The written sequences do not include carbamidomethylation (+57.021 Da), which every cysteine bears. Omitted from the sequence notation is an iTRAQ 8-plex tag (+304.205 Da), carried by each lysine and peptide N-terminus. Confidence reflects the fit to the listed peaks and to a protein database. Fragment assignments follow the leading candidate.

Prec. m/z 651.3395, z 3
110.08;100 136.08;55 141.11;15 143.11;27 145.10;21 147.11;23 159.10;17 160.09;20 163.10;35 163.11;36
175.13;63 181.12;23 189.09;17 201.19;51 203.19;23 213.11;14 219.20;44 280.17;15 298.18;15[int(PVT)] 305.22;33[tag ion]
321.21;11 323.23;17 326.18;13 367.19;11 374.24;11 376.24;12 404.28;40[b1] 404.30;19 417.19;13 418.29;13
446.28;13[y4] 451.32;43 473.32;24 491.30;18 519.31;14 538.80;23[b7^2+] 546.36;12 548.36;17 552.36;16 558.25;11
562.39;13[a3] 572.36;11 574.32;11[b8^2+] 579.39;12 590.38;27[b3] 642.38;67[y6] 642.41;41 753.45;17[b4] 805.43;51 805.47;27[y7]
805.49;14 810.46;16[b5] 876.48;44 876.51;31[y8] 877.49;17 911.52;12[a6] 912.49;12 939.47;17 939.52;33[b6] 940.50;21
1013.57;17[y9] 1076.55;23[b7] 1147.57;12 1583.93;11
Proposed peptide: VSVYGEHAYPVTVAR, 99%
PTMs: only the fixed ones
Formula: C82[13C]7H138N23[15N]O25
Precursor error: -25.8 ppm
Neutral mass: 1950.997 Da

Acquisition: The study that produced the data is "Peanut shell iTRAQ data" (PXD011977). The sample derives from Arachis hypogaea. The sample: run type: fraction series; material: shell; extract: high-pH reversed-phase peptide fraction; itraq channels: mixed treatment conditions. Proteins were subjected to digestion with trypsin. What were the spectra measured on? TripleTOF 5600.